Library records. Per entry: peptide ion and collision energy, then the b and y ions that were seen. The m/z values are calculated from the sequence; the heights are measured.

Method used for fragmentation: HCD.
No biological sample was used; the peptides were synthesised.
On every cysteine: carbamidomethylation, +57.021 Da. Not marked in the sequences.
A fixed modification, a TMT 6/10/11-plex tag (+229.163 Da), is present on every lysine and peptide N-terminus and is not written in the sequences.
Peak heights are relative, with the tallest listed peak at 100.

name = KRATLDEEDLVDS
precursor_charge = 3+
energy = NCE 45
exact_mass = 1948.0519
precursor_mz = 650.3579
mass|Height|assignment
106.050|15|y1
221.077|19|y2
372.268|6|b2^2+
407.787|2|b3^2+
458.311|5|b4^2+
514.853|6|b5^2+
572.366|82|b6^2+
587.428|2|b1
636.887|18|b7^2+
701.409|21|b8^2+
758.922|100|b9^2+
815.464|2|b10^2+
1143.725|2|b6
1516.837|1|b9
END

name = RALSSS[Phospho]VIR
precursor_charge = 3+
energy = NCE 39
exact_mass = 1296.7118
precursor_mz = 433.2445
mass|Height|assignment
175.119|100|y1
193.639|26|b1^2+
194.139|2|y3^2+
229.158|7|b2^2+
285.700|4|b3^2+
288.203|21|y2
329.216|6|b4^2+
372.732|9|b5^2+
386.271|2|b1
387.271|17|y3
END

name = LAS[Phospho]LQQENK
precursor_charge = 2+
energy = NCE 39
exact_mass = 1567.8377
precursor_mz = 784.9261
mass|Height|assignment
343.254|100|b1
376.276|50|y1
414.291|54|b2
490.319|50|y2
619.361|28|y3
747.420|24|y4
822.432|1|b5
875.478|13|y5
988.562|9|y6
END

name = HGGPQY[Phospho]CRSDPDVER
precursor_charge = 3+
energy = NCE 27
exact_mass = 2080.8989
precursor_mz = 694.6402
mass|Height|assignment
175.119|9|y1
367.229|6|b1
403.230|19|y3
424.251|2|b2
481.272|1|b3
487.239|1|y8^2+
615.310|48|y5
633.276|2|b8^2+
734.306|100|b10^2+
801.324|2|y12^2+
817.369|2|y7
829.835|2|y13^2+
840.345|22|b12^2+
858.346|9|y14^2+
889.880|2|b13^2+
954.401|10|b14^2+
END

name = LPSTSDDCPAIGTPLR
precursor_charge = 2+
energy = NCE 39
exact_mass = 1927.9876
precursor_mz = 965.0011
mass|Height|assignment
175.119|20|y1
288.203|1|y2
343.254|100|b1
385.256|17|y3
440.307|3|b2
486.303|4|y4
527.339|5|b3
543.325|13|y5
628.387|5|b4
656.409|5|y6
715.419|2|b5
727.446|2|y7
824.499|20|y8
830.446|6|b6
945.473|13|b7
984.530|53|y9
1099.556|16|y10
1105.503|7|b8
1214.583|4|y11
1273.593|2|b10
1301.615|3|y12
1402.663|2|y13
1489.695|3|y14
1586.748|16|y15
END

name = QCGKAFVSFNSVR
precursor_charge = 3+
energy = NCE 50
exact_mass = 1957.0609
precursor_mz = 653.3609
mass|Height|assignment
120.081|100|immonium F
175.119|99|y1
274.187|12|y2
358.229|36|b1
361.219|10|y3
466.773|27|b4^2+
475.262|9|y4
502.292|40|b5^2+
518.259|13|b2
575.826|35|b6^2+
622.331|8|y5
625.360|10|b7^2+
668.876|9|b8^2+
709.363|13|y6
742.410|2|b9^2+
808.431|10|y7
892.482|6|b12^2+
955.500|9|y8
1003.576|3|b5
1026.537|8|y9
END

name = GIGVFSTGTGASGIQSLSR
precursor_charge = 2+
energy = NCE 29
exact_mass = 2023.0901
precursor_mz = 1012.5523
mass|Height|assignment
175.119|28|y1
262.151|11|y2
287.192|41|b1
375.235|5|y3
400.276|64|b2
457.297|48|b3
462.267|13|y4
556.366|93|b4
590.326|12|y5
703.434|65|b5
760.431|18|y7
790.466|33|b6
847.463|23|y8
891.514|26|b7
918.500|9|y9
948.535|15|b8
975.522|28|y10
1049.583|24|b9
1076.569|18|y11
1106.604|15|b10
1133.591|52|y12
1177.641|26|b11
1234.639|40|y13
1264.673|18|b12
1321.671|100|y14
1434.779|24|b14
1468.739|99|y15
1562.838|14|b15
1567.807|20|y16
1624.829|73|y17
1649.870|6|b16
1737.913|14|y18
1762.954|4|b17
1849.986|12|b18
END

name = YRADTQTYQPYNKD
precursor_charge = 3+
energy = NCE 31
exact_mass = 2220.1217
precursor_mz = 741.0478
mass|Height|assignment
275.171|1|b2^2+
368.203|29|b4^2+
418.727|2|b5^2+
433.234|26|y5^2+
482.756|5|b6^2+
491.303|7|y2
497.264|2|y6^2+
533.280|14|b7^2+
578.795|1|y7^2+
605.346|14|y3
614.812|26|b8^2+
678.841|100|b9^2+
727.367|4|b10^2+
768.409|11|y4
808.899|4|b11^2+
865.462|68|y5
865.920|2|b12^2+
964.505|2|b6
993.520|4|y6
1065.553|3|b7
1156.584|2|y7
1228.616|5|b8
1356.675|6|b9
1486.738|2|y10
END

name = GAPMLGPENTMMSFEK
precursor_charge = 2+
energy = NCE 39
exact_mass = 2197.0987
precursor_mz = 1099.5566
mass|Height|assignment
287.192|49|b1
358.229|100|b2
376.276|54|y1
455.282|18|b3
505.318|24|y2
586.322|71|b4
652.387|21|y3
699.406|43|b5
739.419|36|y4
756.428|31|b6
870.459|23|y5
920.946|3|y14^2+
982.523|8|b8
1001.500|17|y6
1096.566|8|b9
1102.547|10|y7
1197.614|6|b10
1216.590|10|y8
1328.654|6|b11
1345.633|3|y9
1442.686|14|y10
1459.694|2|b12
1499.707|16|y11
1546.727|2|b13
1612.791|4|y12
1822.838|2|b15
1840.885|3|y14
END

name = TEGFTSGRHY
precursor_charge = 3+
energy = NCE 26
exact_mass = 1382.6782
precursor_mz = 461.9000
mass|Height|assignment
182.081|30|y1
310.151|18|y5^2+
319.140|4|y2
331.218|3|b1
360.675|26|y6^2+
434.209|4|y7^2+
460.260|14|b2
517.282|100|b3
532.263|27|y4
533.280|21|b8^2+
601.809|36|b9^2+
619.295|94|y5
664.350|81|b4
720.342|56|y6
765.398|11|b5
END

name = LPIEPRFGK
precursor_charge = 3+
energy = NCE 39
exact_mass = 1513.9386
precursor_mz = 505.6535
mass|Height|assignment
343.254|31|b1
368.737|1|y4^2+
376.276|4|y1
417.263|100|y5^2+
433.297|8|y2
440.307|3|b2
468.297|2|b6^2+
553.391|8|b3
580.366|11|y3
586.853|25|y8^2+
682.434|17|b4
END

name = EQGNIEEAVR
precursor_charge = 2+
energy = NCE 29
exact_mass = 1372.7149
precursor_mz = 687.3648
mass|Height|assignment
175.119|100|y1
345.224|72|y3
359.213|61|b1
474.267|72|y4
487.271|26|b2
544.293|4|b3
603.310|15|y5
658.336|34|b4
716.394|4|y6
771.420|36|b5
830.437|5|y7
887.458|29|y8
900.462|76|b6
1015.517|51|y9
1029.505|65|b7
1100.542|54|b8
1199.611|71|b9
END